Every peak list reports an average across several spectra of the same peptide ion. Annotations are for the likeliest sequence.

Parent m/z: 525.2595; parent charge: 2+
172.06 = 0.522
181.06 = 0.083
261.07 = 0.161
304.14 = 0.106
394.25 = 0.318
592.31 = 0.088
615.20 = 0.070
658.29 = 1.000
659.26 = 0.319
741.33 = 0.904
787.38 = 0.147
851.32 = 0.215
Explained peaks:
b2: 261.07
y2: 304.14
y6: 658.29
y6 isotope: 659.26
Peptide: M[Oxidation]LMTPGVER
Certainty: moderate, 65%
Also possible: MLM[Oxidation]TPGVER, very low, 25%
Too few site-determining ions to place the modification firmly.

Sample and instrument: The sample under study is from Zea mays. Method used for fragmentation: HCD. The fragment scans are low resolution (about ±0.5 m/z).